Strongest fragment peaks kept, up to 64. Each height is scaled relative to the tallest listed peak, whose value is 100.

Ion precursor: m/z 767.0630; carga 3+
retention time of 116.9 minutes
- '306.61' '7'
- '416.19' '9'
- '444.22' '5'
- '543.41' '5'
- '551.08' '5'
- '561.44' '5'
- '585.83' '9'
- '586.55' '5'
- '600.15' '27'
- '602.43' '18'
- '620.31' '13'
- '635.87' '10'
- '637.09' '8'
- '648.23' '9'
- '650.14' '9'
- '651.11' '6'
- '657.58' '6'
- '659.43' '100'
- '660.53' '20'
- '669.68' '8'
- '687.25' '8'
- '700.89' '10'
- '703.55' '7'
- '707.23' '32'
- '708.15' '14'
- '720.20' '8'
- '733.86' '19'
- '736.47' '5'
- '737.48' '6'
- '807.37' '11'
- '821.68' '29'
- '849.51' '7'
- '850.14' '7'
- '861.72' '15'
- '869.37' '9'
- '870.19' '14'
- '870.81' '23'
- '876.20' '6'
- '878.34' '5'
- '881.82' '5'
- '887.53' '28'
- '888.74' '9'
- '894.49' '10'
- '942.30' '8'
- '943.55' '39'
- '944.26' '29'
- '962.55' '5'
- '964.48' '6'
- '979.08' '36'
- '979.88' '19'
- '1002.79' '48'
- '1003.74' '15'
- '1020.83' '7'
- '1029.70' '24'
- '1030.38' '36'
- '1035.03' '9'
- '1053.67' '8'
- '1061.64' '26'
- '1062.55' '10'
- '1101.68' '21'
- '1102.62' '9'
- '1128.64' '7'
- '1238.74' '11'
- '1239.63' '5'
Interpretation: AAVTAFWSKVHVDEVGGEALGR
Reliability: probable, 90%
PTMs: none
Chemical formula: C103H159N29O31
Monoisotopic mass: 2298.1757 Da
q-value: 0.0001
From protein: Hemoglobin beta (HBB, D4QBB3)
Organism: Bos taurus
Ion assignments:
444.22: y9 2+
543.41: b6-H2O
561.44: b6
585.83: b17 3+
600.15: b11 2+
602.43: y6
659.43: y7
660.53: y7 M+1
669.68: y13 2+
707.23: b13 2+
733.86: y14 2+
849.51: b16 2+
870.19: y16 2+
887.53: y9
943.55: y17 2+
962.55: b9
979.08: y18 2+
1002.79: y10
1003.74: y10 M+1
1029.70: y19 2+
1061.64: b10
1062.55: b10 M+1
1101.68: y11
1102.62: y11 M+1
1238.74: y12
1239.63: y12 M+1

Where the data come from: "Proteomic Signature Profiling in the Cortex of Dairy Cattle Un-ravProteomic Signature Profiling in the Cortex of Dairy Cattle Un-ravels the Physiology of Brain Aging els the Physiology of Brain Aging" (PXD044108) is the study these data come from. Organism of origin: Bos taurus. Recorded for this sample: material: brain cortex; health: healthy; treatment: adult (7-12 years). Digestion was done with trypsin. Acquired on LTQ Orbitrap with CID. The fragment scans are low resolution (about ±0.5 m/z).